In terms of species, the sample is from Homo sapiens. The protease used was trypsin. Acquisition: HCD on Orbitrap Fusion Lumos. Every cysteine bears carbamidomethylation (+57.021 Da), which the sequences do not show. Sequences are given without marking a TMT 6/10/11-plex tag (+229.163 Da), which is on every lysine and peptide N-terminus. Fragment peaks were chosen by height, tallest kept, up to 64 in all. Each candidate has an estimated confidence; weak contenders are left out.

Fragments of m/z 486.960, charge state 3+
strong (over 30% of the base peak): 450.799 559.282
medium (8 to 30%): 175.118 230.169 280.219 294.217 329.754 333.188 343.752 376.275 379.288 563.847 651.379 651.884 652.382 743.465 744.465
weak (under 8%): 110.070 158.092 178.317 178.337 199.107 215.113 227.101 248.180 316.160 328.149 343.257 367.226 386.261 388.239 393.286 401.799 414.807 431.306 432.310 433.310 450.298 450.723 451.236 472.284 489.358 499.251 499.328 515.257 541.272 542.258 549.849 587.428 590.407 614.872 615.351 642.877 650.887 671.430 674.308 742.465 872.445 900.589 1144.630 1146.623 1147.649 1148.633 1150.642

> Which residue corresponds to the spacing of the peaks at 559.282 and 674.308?
For a gap of 115.026, the match is aspartate (D), with residue mass 115.027.

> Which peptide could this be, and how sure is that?
1. KVVDPETGR 99%

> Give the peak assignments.
y1 (175.118), y3 (333.188), y5 (559.282), y6 (674.308), y8 (872.445), b1 (587.428), b1(2+) (294.217), b2(2+) (343.752), b3(2+) (393.286), b4 (900.589), b4(2+) (450.799), b5(2+) (499.328), b6(2+) (563.847), b8(2+) (642.877), y1-NH3 (158.092), y2-NH3 (215.113), y3-NH3 (316.160), y5-H2O (541.272), y5-NH3 (542.258), int(PE-CO) (199.107), int(PE) (227.101), int(PET) (328.149), tag ion (230.169)

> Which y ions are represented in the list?
y1, y3, y5, y6 and y8.

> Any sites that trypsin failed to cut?
1, on the C-terminal side of K1.

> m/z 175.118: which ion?
It is y1 at m/z 175.118: the last residue (R), charge 1+.